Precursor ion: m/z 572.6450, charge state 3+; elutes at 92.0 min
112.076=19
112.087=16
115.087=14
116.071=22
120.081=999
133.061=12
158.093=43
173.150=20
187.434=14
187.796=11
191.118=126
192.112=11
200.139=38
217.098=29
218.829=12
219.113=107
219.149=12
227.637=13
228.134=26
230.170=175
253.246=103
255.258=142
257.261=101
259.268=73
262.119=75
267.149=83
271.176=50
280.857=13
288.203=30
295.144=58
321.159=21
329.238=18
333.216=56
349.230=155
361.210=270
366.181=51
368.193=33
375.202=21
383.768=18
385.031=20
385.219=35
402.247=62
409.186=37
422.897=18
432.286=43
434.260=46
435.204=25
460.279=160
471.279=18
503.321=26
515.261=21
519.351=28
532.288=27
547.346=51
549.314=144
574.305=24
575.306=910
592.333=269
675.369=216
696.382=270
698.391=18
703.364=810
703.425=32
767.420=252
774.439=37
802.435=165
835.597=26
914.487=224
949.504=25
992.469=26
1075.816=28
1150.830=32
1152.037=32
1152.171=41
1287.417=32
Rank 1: (+229.16)-MVDQVFAFFNLR, 0.99
Modified residues: a TMT 6/10/11-plex tag on the N-terminus
Elemental formula: C78[13C]4H123N18[15N]O19S
Calculated monoisotopic mass: 1714.9068 Da
Mass error: +3.7 ppm
Explained intensity: 77%
Source protein: Fe2OG dioxygenase domain-containing protein (KIW84_072556, A0A9D4VLA9)
Residues: 111-122
Observed mass: 1714.913 Da
Peak assignments: 288.203 is y2 | 402.247 is y3 | 549.314 is y4 | 696.382 is y5 | 767.420 is y6 | 914.487 is y7 | 361.210 is b1 | 460.279 is b2 | 575.306 is b3 | 703.364 is b4 | 802.435 is b5 | 949.504 is b6 | 158.093 is y1-NH3 | 271.176 is y2-NH3 | 385.219 is y3-NH3 | 532.288 is y4-NH3 | 333.216 is a1 | 432.286 is a2 | 675.369 is a4 | 774.439 is a5 | 191.118 is internal-FA-CO | 200.139 is internal-QV-CO | 219.113 is internal-FA | 228.134 is internal-QV | 262.119 is internal-FN | 267.149 is internal-FF-CO | 295.144 is internal-FF | 366.181 is internal-FAF | 375.202 is internal-QVF | 409.186 is internal-FFN | 112.087 is imm(R-NH3) | 120.081 is imm(F) | 230.170 is cleaved tag

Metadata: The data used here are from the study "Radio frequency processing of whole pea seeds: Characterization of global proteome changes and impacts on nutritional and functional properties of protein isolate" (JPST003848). The sample originates from Lathyrus oleraceus subsp. oleraceus. Conditions of this sample: material: seed protein isolate. Protease: trypsin. For these measurements the instrument was Q Exactive.